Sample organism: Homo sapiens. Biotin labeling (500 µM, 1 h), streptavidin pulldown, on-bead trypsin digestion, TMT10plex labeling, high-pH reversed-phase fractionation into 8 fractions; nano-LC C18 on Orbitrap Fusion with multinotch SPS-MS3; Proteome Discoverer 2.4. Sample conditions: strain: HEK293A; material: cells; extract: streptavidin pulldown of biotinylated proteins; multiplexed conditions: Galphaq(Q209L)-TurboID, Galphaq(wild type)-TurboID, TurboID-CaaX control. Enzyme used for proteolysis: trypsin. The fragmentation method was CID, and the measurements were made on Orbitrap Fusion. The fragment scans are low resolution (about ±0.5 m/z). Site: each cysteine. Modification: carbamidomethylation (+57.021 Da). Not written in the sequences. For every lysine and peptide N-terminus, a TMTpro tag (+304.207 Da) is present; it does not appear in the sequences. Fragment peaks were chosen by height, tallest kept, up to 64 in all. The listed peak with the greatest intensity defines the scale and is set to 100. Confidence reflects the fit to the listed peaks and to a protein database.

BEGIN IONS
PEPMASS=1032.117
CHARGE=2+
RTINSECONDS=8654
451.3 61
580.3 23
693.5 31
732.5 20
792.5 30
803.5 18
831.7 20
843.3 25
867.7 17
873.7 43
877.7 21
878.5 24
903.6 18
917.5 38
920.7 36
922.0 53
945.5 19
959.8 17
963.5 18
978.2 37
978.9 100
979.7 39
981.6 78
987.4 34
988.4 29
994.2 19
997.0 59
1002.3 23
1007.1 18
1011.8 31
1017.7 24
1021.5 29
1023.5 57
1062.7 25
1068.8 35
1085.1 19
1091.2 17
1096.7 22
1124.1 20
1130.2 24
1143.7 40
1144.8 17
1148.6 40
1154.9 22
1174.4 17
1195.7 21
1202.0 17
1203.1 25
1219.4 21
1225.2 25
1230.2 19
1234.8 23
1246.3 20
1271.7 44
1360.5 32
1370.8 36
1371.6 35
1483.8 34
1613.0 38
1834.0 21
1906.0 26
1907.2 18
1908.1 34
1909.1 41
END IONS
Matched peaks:
mz,ion
451.3,y1 +K
580.3,y2 +E
693.5,y3 +L
792.5,y4 +V
920.7,y5 +Q
732.5,b4
803.5,b5 +A
917.5,b6 +N
1143.7,b8 +LL
1271.7,b9 +Q
1370.8,b10 +V
1483.8,b11 +L
1613.0,b12 +E
903.6,y5-NH3
1023.5,p-H2O 2+
1144.8,b8 13C
1371.6,b10 13C
Plausible peptides:
- GQLEANLLQVLEK (prob. 99%)
PTMs: only the fixed ones
Chemical formula: C80[13C]14H161N19[15N]4O27
Calculated monoisotopic mass: 2062.2283 Da
Bonds covered: 8 of 12
From protein: Keratin, type II cytoskeletal 80 (KRT80, Q6KB66)
Taxon: Homo sapiens
Neutral mass: 2062.219 Da